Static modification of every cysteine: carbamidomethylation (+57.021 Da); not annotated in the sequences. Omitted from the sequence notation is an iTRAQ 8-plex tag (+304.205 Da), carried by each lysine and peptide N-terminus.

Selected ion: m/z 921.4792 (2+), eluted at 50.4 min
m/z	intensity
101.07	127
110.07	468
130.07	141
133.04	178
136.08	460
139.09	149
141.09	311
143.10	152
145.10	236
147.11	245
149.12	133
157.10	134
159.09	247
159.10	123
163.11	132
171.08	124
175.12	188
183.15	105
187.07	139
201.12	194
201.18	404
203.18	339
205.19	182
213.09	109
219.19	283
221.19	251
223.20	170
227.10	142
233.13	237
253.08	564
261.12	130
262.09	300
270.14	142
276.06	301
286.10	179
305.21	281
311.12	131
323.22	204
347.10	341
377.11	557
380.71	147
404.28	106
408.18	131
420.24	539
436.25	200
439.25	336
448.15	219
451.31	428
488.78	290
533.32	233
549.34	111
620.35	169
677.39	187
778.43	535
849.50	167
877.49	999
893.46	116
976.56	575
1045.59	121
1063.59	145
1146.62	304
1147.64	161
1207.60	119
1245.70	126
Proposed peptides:
  DLSTGVVSTVTCDAL, probability 0.99
PTMs: only the fixed ones | Calculated monoisotopic mass: 1840.9395 Da | Precursor error: +2.4 ppm | Bonds covered: 7 of 14 | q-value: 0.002 | Residues the ladder does not order: T4-G5, T9-L15
Labelled peaks: 133.04 imm C(cam), 347.10 CDA internal, 377.11 TCD internal, 420.24 b1, 448.15 TCDA internal, 533.32 b2, 620.35 b3, 778.43 b5, 877.49 b6, 976.56 b7, 1045.59 b8-H2O, 1063.59 b8, 1146.62 b9-H2O, 1245.70 b10-H2O

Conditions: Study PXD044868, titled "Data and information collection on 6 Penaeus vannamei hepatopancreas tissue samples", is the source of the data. The sample under study is from Penaeus vannamei. Sample details: material: hepatopancreas; treatment: white spot syndrome virus infection; time: 12 h post infection. The digesting enzyme was trypsin. Data acquired on Q Exactive HF.